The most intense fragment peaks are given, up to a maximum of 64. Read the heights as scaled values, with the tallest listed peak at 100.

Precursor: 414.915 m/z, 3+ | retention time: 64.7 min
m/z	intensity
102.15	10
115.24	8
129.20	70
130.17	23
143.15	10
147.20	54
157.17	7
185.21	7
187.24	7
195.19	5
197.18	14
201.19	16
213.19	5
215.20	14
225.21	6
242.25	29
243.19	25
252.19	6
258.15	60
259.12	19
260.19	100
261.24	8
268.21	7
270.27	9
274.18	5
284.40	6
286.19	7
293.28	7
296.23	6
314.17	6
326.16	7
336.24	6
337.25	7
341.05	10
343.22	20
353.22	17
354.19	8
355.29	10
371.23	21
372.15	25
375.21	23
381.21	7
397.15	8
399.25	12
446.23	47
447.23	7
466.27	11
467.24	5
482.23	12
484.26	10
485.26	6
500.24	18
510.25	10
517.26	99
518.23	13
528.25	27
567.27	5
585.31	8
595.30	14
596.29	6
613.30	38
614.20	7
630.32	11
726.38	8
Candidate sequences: {"LKLEEIAADIK": "99%"}
Peaks accounted for:
147.20  y1 +K
260.19  y2 +I
375.21  y3 +D
446.23  y4 +A
517.26  y5 +A
630.32  y6 +I
355.29  b3 +LKL
484.26  b4 +E
613.30  b5 +E
726.38  b6 +I
399.25  b7++ +A
500.24  y5-NH3
225.21  b2-NH3
337.25  b3-H2O
466.27  b4-H2O
595.30  b5-H2O
242.25  b2 or y2-H2O
447.23  y4 isotope
518.23  y5 isotope
614.20  b5 isotope

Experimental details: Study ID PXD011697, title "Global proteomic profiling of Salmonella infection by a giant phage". This sample is of Salmonella phage SPN3US origin. Conditions of this sample: material: cells; medium: M9CA medium with glucose. Proteolysis: trypsin. Spectra were acquired on Orbitrap Fusion Lumos. The fragment scans are low resolution (about ±0.5 m/z).